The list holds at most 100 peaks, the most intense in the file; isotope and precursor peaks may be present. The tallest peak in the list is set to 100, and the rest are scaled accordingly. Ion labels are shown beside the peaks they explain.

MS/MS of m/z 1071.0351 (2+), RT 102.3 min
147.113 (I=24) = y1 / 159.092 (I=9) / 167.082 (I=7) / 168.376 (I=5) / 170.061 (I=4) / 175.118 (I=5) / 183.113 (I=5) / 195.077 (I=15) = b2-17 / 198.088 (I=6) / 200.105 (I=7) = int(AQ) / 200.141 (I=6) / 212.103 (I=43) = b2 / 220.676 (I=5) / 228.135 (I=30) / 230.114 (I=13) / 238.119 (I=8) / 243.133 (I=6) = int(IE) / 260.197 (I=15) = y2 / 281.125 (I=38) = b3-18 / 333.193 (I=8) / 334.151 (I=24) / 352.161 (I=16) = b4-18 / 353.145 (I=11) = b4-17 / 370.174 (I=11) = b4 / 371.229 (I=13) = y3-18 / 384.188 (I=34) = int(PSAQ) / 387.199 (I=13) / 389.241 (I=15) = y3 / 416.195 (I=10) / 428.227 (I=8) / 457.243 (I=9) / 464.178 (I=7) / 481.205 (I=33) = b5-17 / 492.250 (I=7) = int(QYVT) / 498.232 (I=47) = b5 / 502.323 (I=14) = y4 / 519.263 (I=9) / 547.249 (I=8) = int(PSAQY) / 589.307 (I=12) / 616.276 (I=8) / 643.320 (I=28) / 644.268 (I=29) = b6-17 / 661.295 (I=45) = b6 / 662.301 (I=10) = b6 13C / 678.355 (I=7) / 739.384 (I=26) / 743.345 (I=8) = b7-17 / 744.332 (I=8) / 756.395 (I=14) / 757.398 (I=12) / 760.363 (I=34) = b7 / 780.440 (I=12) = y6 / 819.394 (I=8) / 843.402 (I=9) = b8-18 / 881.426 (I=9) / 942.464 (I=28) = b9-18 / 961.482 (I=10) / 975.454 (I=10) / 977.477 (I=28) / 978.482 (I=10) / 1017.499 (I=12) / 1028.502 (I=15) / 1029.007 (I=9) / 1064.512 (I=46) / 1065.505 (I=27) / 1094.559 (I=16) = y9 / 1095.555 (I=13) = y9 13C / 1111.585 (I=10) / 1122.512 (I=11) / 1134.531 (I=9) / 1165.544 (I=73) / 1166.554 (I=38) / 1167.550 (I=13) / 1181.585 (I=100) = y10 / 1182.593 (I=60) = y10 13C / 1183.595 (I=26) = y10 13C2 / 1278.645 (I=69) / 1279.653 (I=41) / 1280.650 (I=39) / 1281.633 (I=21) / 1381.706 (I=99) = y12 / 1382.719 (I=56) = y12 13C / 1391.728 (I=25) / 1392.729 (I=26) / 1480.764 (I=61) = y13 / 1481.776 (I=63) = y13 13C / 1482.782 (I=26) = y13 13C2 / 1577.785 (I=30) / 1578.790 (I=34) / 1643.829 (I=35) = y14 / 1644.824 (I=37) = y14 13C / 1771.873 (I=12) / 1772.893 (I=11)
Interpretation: NPSAQYVTVSGQEFMIEIK
Chance of being right: 99%
Elemental formula: C95H149N23O31S | Protein: DNA mismatch repair protein Msh3 (MSH3, P20585) | Neutral mass: 2140.056 Da | Order taken from the database: N1-P2, S3-A4, T8-V9, G11-E13, F14-M15

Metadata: Biological source: Homo sapiens. Nuclear extracts incubated with immobilised DNA baits; on-bead digestion, direct dimethyl labeling (forward/reverse swap) or label-free; nuclear proteomes by FASP with SAX fractionation and UPS2 spike-in; Q Exactive LC-MS/MS. Sample details: treatment: SP1 motif DNA; method: label-free. Digestion was done with trypsin. Fragmentation used: HCD.